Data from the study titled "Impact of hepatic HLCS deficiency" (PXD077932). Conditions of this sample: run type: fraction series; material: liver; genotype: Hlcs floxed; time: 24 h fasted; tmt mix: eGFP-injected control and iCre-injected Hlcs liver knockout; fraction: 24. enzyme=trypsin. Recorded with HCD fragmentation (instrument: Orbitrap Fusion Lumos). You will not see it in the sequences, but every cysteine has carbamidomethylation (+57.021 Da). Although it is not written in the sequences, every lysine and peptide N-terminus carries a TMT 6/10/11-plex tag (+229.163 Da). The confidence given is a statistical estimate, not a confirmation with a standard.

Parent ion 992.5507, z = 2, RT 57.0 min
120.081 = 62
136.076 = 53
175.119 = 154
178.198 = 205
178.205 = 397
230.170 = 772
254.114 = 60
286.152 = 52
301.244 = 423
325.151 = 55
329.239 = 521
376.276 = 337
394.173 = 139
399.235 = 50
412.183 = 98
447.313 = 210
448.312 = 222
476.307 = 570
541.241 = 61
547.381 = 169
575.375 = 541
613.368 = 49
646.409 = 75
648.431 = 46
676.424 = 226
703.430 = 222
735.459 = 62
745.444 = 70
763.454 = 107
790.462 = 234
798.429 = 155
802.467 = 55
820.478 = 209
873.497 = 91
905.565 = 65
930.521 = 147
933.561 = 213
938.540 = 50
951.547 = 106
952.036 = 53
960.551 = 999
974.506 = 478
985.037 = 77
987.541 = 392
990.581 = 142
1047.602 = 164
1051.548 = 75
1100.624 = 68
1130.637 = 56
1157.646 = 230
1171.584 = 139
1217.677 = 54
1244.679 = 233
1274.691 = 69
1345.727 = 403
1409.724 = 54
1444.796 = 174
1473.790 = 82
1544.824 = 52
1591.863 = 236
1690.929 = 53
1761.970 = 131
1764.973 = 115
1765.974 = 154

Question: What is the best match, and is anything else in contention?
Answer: VFVTSGLGGM[Oxidation]SGAQAK
Estimated confidence: high, 99%
Other possibilities: none in contention

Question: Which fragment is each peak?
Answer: y1+ = 376.276, y2+ = 447.313, y4+ = 646.409, y5+ = 703.430, y6+ = 790.462, y9+ = 1051.548, b1+ = 329.239, b2+ = 476.307, b3+ = 575.375, b4+ = 676.424, b5+ = 763.454, b6+ = 820.478, b7+ = 933.561, b8+ = 990.581, b9+ = 1047.602, b13+ = 1409.724, y7-CH4SO+ = 873.497, y8-CH4SO+ = 930.521, y9-CH4SO+ = 987.541, y10-CH4SO+ = 1100.624, y11-CH4SO+ = 1157.646, y12-CH4SO+ = 1244.679, y13-CH4SO+ = 1345.727, y14-CH4SO+ = 1444.796, y15-CH4SO+ = 1591.863, b5-H2O+ = 745.444, b6-H2O+ = 802.467, b10-CH4SO+ = 1130.637, b11-CH4SO+ = 1217.677, b12-CH4SO+ = 1274.691, b14-CH4SO+ = 1473.790, b15-CH4SO+ = 1544.824, a1+ = 301.244, a2+ = 448.312, a3+ = 547.381, a4+ = 648.431, a5+ = 735.459, a7+ = 905.565, parent-CH4SO++ = 960.551, F immonium = 120.081, whole tag = 230.170

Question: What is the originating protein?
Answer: Urocanate hydratase (Uroc1, Q8VC12), residues 243 to 258.